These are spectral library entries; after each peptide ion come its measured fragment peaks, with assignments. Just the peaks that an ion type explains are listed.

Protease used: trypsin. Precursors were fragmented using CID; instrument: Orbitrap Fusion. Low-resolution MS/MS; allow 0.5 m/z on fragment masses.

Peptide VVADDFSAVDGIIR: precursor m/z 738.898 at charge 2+
288.27	29	y2+
458.32	60	y4+
573.36	96	y5+
574.45	38	y5+ iso1
629.36	40	b6-H2O+
639.98	57	y12++
647.30	29	b6+
672.46	66	y6+
673.43	29	y6+ iso1
706.29	28	a7+
729.70	51	precursor-H2O++
805.38	31	b8+
830.52	100	y8+
831.55	36	y8+ iso1
904.43	46	b9+
977.58	42	y9+
1019.49	26	b10+
1092.60	23	y10+
1207.58	38	y11+
1278.69	100	y12+
1279.76	30	y12+ iso1
Certainty: confident

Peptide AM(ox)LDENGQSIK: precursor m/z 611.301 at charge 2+
219.11	16	b2+
347.26	20	y3+
532.19	15	y5+
576.14	26	b5+
602.64	100	precursor-H2O++
646.40	14	y6+
775.33	25	y7+
776.45	13	y7+ iso1
890.40	22	y8+
1003.55	45	y9+
1004.53	20	y9+ iso1
Certainty: confident

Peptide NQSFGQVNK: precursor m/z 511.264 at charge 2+
226.20	20	b2-NH3+
243.14	40	b2+
261.19	10	y2+
312.18	5	b3-H2O+
330.24	7	b3+
360.23	8	y3+
454.28	13	y8++
459.29	33	b4-H2O+
477.25	11	b4+
502.46	65	precursor-H2O++
545.30	26	y5+
546.36	6	y5+ iso1
692.39	28	y6+
693.35	11	y6+ iso1
744.34	6	b7-NH3+
761.36	9	b7+
762.30	5	b7+ iso1
779.48	100	y7+
780.44	37	y7+ iso1
Certainty: confident

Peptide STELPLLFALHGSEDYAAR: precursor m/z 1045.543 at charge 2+
595.40	15	y5+
641.45	18	b6+
737.51	15	b7-NH3+
830.62	32	y15++
868.47	100	y8+
869.43	52	y8+ iso1
1005.49	52	y9+
1118.60	57	y10+
1189.57	52	y11+
1190.59	26	y11+ iso1
1222.71	45	b11+
1223.72	29	b11+ iso1
1336.69	63	y12+
1337.60	24	y12+ iso1
1610.87	23	b15+
1659.86	32	y15+
Certainty: confident